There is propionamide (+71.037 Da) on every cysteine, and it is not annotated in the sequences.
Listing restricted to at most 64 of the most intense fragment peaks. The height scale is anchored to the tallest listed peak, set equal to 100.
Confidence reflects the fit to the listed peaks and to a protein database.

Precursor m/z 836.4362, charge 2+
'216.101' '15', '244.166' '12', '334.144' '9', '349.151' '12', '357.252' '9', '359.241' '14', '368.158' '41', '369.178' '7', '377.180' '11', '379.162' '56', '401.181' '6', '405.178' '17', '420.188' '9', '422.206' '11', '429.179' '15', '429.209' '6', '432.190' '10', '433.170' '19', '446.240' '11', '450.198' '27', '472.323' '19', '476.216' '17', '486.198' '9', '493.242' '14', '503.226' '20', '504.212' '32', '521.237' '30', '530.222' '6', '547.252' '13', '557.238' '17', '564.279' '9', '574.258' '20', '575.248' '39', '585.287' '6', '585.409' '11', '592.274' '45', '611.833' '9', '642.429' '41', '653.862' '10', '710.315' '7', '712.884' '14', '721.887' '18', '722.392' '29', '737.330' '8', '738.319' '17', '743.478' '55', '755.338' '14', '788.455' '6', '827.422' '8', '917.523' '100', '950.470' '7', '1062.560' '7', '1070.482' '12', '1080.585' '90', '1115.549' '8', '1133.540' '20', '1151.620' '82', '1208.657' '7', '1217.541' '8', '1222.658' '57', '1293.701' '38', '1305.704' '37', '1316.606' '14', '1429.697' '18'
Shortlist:
- TNYAAAYCTGLLLAR, firm, 99%
Modifications: only the fixed ones
Elemental formula: C74H118N20O22S
Share of listed intensity explained: 69%
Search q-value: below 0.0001
Organism: Homo sapiens
Neutral mass: 1670.858 Da
Residues the ladder does not order: T1-N2, L13-R15
Marked peaks: {"359.24": "y3 +LAR", "472.32": "y4 +L", "585.41": "y5 +L", "642.43": "y6 +G", "743.48": "y7 +T", "917.52": "y8 +C", "1080.59": "y9 +Y", "1151.62": "y10 +A", "1222.66": "y11 +A", "611.83": "y11 2+", "1293.70": "y12 +A", "216.10": "b2 +TN", "379.16": "b3 +Y", "450.20": "b4 +A", "521.24": "b5 +A", "592.27": "b6 +A", "755.34": "b7 +Y", "432.19": "b4-H2O", "433.17": "b4-NH3", "503.23": "b5-H2O", "504.21": "b5-NH3", "574.26": "b6-H2O", "575.25": "b6-NH3", "737.33": "b7-H2O", "738.32": "b7-NH3", "422.21": "a4", "493.24": "a5", "564.28": "a6", "827.42": "precursor-H2O 2+", "349.15": "int NYA", "377.18": "int YAAA", "420.19": "int NYAA"}

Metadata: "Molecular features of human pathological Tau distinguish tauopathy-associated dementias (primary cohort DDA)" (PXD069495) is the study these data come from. The biological source of the sample is Homo sapiens. Experimental condition: material: cerebral cortex; clinical group: Alzheimer disease; extract: sarkosyl-insoluble fraction. Proteolysis was carried out with trypsin. Recorded on timsTOF Pro.